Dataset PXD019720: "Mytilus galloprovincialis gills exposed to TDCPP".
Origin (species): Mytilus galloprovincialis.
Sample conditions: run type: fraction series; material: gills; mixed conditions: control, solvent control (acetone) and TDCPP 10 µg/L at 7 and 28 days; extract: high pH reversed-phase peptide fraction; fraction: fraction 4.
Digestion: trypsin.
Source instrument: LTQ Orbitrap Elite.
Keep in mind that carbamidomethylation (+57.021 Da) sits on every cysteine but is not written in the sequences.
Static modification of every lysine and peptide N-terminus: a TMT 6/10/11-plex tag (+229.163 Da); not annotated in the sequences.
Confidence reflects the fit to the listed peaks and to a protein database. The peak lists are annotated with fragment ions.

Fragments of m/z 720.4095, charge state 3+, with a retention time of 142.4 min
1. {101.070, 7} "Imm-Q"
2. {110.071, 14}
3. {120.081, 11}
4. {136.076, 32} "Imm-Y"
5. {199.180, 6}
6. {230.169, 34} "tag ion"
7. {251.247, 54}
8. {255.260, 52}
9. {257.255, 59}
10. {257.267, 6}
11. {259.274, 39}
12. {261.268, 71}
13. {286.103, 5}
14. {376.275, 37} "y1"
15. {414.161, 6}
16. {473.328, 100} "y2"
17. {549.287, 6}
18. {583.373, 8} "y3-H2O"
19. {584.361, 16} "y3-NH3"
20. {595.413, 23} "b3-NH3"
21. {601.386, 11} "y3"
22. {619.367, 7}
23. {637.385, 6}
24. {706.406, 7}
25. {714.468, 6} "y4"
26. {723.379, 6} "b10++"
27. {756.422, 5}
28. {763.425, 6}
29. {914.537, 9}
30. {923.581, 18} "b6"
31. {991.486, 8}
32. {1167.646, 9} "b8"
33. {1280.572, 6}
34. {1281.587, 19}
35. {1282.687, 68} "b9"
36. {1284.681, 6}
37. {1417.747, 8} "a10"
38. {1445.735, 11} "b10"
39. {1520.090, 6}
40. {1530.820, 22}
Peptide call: IRLPVDEDDYLQPK
Match confidence: very strong, 99%
Calculated monoisotopic mass: 2158.2040 Da
Precursor mass error: +1.3 ppm
Explained intensity: 48%
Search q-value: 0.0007
Protein: Receptor protein-tyrosine kinase (MGAL_10B061087, A0A8B6FI21)
Protein positions: 1363-1376
Species: Mytilus galloprovincialis